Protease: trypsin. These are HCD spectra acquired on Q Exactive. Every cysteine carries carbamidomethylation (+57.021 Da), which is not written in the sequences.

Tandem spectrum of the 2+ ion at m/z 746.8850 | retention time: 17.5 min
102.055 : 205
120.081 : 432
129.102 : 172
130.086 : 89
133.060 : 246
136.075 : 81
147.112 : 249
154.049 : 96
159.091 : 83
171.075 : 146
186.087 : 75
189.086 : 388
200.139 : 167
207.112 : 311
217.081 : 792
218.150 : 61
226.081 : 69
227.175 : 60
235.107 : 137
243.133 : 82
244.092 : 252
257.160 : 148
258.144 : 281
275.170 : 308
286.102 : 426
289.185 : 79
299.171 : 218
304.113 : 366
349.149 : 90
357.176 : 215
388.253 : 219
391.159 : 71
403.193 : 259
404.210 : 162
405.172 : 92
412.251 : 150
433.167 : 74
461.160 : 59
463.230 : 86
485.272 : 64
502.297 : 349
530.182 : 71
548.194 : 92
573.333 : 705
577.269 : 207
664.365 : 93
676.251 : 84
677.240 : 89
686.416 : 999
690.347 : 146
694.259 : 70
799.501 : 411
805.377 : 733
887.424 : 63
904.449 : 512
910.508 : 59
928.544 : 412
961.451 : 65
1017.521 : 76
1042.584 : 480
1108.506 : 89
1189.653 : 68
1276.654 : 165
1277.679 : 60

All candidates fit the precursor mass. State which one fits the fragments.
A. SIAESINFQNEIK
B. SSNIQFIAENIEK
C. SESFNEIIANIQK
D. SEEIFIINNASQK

It's C: SESFNEIIANIQK.

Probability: 99%
Fragment ions: immonium E 102.055; immonium F 120.081; y1-H2O+ 129.102; y1-NH3+ 130.086; y1+ 147.112; internal AN 186.087; a2+ 189.086; internal SF-CO 207.112; b2+ 217.081; internal NE-H2O 226.081; internal II 227.175; internal SF 235.107; internal EI 243.133; internal NE 244.092; y2-H2O+ 257.160; y2-NH3+ 258.144; y2+ 275.170; b3-H2O+ 286.102; internal IAN 299.171; b3+ 304.113; internal SFN 349.149; internal NEI 357.176; y3+ 388.253; internal FNE 391.159; internal IIAN 412.251; b4-H2O+ 433.167; y4-NH3+ 485.272; y4+ 502.297; b5-NH3+ 548.194; y5+ 573.333; b6-H2O+ 676.251; b6-NH3+ 677.240; y6+ 686.416; b6+ 694.259; y7+ 799.501; y8+ 928.544; y9+ 1042.584; y10+ 1189.653